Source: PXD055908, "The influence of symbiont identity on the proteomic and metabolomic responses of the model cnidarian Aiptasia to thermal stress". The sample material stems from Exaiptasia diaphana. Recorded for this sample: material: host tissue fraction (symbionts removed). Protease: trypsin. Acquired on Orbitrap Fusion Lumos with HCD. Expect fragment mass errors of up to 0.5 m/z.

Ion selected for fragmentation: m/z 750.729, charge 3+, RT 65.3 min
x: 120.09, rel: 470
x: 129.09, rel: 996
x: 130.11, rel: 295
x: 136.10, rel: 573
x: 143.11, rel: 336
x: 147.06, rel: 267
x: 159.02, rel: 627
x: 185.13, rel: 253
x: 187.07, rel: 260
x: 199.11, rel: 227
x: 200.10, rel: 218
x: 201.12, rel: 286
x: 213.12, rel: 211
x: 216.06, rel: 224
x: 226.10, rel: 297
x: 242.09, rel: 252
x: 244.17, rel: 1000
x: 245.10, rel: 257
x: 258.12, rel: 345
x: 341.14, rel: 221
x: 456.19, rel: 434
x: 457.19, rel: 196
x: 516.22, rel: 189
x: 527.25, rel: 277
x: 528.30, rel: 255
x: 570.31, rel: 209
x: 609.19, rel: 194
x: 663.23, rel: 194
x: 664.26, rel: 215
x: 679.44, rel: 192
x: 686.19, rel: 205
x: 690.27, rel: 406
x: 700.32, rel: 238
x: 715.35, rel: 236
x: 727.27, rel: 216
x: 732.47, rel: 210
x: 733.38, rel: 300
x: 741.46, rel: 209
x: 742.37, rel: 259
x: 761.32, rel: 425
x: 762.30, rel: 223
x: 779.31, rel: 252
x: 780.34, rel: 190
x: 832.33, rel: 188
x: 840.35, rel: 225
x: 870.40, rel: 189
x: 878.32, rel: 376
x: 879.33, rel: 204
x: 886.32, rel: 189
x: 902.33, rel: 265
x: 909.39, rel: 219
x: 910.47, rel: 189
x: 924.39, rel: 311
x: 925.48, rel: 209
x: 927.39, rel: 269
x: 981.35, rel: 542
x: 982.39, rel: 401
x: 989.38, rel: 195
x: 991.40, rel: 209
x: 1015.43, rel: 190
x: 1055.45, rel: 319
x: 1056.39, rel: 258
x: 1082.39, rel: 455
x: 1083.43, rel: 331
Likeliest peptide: IKTPTGELSQITGYAYAPDPK (confidence 0.99)
Modifications: none; Elemental formula: C102H160N24O33; Monoisotopic mass: 2249.1580 Da; Share of listed intensity explained: 49%; Neutral mass: 2249.165 Da; Order not shown by the fragments: I1-K2, T3-E7, P18-D19
Fragment matches:
x: 120.09, rel: 470, id: n/a
x: 129.09, rel: 996, id: y1-H2O
x: 130.11, rel: 295, id: n/a
x: 136.10, rel: 573, id: immonium Y
x: 143.11, rel: 336, id: n/a
x: 147.06, rel: 267, id: y1
x: 159.02, rel: 627, id: n/a
x: 185.13, rel: 253, id: n/a
x: 187.07, rel: 260, id: n/a
x: 199.11, rel: 227, id: n/a
x: 200.10, rel: 218, id: n/a
x: 201.12, rel: 286, id: n/a
x: 213.12, rel: 211, id: n/a
x: 216.06, rel: 224, id: n/a
x: 226.10, rel: 297, id: y2-H2O
x: 242.09, rel: 252, id: b2
x: 244.17, rel: 1000, id: y2
x: 245.10, rel: 257, id: n/a
x: 258.12, rel: 345, id: n/a
x: 341.14, rel: 221, id: y3-H2O
x: 456.19, rel: 434, id: y4
x: 457.19, rel: 196, id: n/a
x: 516.22, rel: 189, id: n/a
x: 527.25, rel: 277, id: y5
x: 528.30, rel: 255, id: n/a
x: 570.31, rel: 209, id: a6
x: 609.19, rel: 194, id: n/a
x: 663.23, rel: 194, id: n/a
x: 664.26, rel: 215, id: b13++
x: 679.44, rel: 192, id: n/a
x: 686.19, rel: 205, id: n/a
x: 690.27, rel: 406, id: y6
x: 700.32, rel: 238, id: n/a
x: 715.35, rel: 236, id: n/a
x: 727.27, rel: 216, id: b7
x: 732.47, rel: 210, id: n/a
x: 733.38, rel: 300, id: n/a
x: 741.46, rel: 209, id: n/a
x: 742.37, rel: 259, id: n/a
x: 761.32, rel: 425, id: y7
x: 762.30, rel: 223, id: n/a
x: 779.31, rel: 252, id: n/a
x: 780.34, rel: 190, id: n/a
x: 832.33, rel: 188, id: n/a
x: 840.35, rel: 225, id: b8
x: 870.40, rel: 189, id: n/a
x: 878.32, rel: 376, id: n/a
x: 879.33, rel: 204, id: n/a
x: 886.32, rel: 189, id: n/a
x: 902.33, rel: 265, id: n/a
x: 909.39, rel: 219, id: b9-H2O
x: 910.47, rel: 189, id: n/a
x: 924.39, rel: 311, id: y8
x: 925.48, rel: 209, id: y8 isotope
x: 927.39, rel: 269, id: b9
x: 981.35, rel: 542, id: y9
x: 982.39, rel: 401, id: y9 isotope
x: 989.38, rel: 195, id: n/a
x: 991.40, rel: 209, id: n/a
x: 1015.43, rel: 190, id: n/a
x: 1055.45, rel: 319, id: b10
x: 1056.39, rel: 258, id: b10 isotope
x: 1082.39, rel: 455, id: y10
x: 1083.43, rel: 331, id: y10 isotope